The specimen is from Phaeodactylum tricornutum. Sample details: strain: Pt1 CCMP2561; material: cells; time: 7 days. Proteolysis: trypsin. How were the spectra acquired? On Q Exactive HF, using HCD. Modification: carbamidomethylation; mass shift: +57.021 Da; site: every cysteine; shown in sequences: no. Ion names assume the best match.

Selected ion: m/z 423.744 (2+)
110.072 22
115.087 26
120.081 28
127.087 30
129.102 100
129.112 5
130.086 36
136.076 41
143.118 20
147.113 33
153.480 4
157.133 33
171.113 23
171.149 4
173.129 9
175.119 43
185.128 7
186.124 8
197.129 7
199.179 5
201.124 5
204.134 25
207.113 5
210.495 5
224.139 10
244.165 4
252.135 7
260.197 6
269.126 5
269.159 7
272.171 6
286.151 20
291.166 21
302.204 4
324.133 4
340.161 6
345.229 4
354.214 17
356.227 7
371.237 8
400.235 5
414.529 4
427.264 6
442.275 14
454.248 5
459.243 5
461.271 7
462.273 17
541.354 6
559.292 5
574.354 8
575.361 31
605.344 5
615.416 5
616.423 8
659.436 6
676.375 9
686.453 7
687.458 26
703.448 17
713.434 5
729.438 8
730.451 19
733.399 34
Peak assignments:
m/z 175.119: y1 +R
m/z 371.237: y3 +PV
m/z 442.275: y4 +A
m/z 605.344: y5 +Y
m/z 676.375: y6 +A
m/z 733.399: y7 +G
m/z 171.113: b2 +LG
m/z 354.214: y3-NH3
m/z 224.139: b3-H2O
m/z 143.118: a2
m/z 129.112: R immonium
m/z 136.076: Y immonium
Possible peptides:
  LGAYAPVR - almost certain
PTMs: none | Formula: C39H63N11O10 | Matched intensity: 25% | Backbone bonds with an ion: 6 of 7 | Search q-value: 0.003 | Protein: Uncharacterized protein (PTTT1_LOCUS16553, A0A8J9TJ69) | Organism: Phaeodactylum tricornutum | Observed mass: 845.473 Da